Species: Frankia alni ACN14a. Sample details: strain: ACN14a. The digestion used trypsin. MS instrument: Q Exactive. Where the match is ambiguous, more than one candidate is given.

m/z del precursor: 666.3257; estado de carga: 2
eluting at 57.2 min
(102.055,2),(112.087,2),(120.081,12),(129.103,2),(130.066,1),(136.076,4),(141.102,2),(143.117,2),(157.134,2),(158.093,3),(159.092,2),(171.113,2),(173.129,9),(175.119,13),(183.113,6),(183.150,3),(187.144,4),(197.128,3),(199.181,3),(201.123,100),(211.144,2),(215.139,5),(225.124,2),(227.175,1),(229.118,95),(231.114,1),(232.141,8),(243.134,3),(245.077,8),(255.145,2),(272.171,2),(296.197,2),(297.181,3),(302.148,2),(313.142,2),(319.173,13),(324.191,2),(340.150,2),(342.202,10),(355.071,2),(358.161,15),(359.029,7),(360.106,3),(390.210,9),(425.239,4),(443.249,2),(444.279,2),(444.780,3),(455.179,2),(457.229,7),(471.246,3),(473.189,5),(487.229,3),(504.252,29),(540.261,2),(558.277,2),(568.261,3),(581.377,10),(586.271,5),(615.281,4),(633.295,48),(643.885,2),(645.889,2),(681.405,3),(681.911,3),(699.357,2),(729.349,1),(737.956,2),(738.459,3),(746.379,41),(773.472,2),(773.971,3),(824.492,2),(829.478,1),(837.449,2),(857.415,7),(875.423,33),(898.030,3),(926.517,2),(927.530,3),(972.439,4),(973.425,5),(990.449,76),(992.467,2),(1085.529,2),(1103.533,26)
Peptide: DLLDELENASGR
Conf.: 99%
Also possible: none
Modifications: none
Molecular formula: C54H90N16O23
Theoretical neutral mass: 1330.6365 Da
Precursor error: +0.3 ppm
Backbone bonds with an ion: 10 of 11
Protein match: Aminopeptidase N (FRAAL1858, Q0RPM3)
Organism: Frankia alni
Observed mass: 1330.637 Da
Peak assignments: y1 = 175.119 | y2 = 232.141 | y3 = 319.173 | y4 = 390.210 | y5 = 504.252 | y6 = 633.295 | y7 = 746.379 | y8 = 875.423 | y9 = 990.449 | y10 = 1103.533 | b2 = 229.118 | b3 = 342.202 | b4 = 457.229 | b5 = 586.271 | b6 = 699.357 | y1-NH3 = 158.093 | y3-NH3 = 302.148 | y5-NH3 = 487.229 | y6-H2O = 615.281 | y7-NH3 = 729.349 | y8-H2O = 857.415 | y9-H2O = 972.439 | y9-NH3 = 973.425 | y10-H2O = 1085.529 | b3-H2O = 324.191 | b5-H2O = 568.261 | a2 = 201.123 | a5 = 558.277 | internal LL-CO = 199.181 | internal EL-CO = 215.139 | internal EL-H2O = 225.124 | internal LL = 227.175 | internal EL = 243.134 | internal DE = 245.077 | internal LDE-H2O = 340.150 | internal LDE = 358.161 | internal LLDE = 471.246 | immonium E = 102.055 | immonium R-NH3 = 112.087